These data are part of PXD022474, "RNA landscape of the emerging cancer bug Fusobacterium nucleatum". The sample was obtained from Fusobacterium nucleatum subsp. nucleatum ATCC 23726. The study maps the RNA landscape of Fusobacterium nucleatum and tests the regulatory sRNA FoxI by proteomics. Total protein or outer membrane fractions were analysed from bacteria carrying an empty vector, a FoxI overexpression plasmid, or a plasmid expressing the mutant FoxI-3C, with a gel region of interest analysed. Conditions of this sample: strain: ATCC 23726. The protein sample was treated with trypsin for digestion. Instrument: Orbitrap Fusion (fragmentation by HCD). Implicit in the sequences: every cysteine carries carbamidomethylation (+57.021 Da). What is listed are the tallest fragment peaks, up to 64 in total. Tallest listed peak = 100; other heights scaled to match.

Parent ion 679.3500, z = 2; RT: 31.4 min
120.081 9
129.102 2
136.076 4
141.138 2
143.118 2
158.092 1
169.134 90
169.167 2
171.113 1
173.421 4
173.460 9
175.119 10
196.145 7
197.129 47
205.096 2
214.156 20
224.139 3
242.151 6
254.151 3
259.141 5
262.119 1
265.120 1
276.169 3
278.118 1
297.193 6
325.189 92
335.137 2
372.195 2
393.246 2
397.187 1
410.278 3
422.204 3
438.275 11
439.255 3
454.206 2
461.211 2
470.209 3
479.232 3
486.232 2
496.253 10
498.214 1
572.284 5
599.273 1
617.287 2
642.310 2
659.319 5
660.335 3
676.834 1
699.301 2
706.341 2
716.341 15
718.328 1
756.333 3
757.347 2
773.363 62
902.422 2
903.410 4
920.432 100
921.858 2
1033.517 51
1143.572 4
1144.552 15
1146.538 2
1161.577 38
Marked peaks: 120.08 Imm-F, 136.08 Imm-Y, 158.09 y1-NH3+, 169.13 a2+, 175.12 y1+, 197.13 b2+, 214.16 QI-CO internal, 242.15 QI internal, 259.14 y2-NH3+, 262.12 FGG internal, 265.12 YT internal, 276.17 y2+, 278.12 GGY internal, 297.19 a3+, 325.19 b3+, 335.14 GGYG internal, 410.28 a4+, 422.20 y3-NH3+, 438.28 b4+, 479.23 y4-NH3+, 496.25 y4+, 572.28 y10-H2O++, 659.32 y5+, 716.34 y6+, 756.33 y7-NH3+, 773.36 y7+, 902.42 y8-H2O+, 903.41 y8-NH3+, 920.43 y8+, 1033.52 y9+, 1143.57 y10-H2O+, 1144.55 y10-NH3+, 1161.58 y10+
Ranked matches:
1) (+26)-AVQIFGGYGYTR, 0.85
Modified residues: an acetaldehyde adduct on the N-terminus
Share of listed intensity explained: 89%
Protein match: Acyl-CoA dehydrogenase, C-terminal domain protein (bcd2, D5RDU9)
Protein's organism: Fusobacterium nucleatum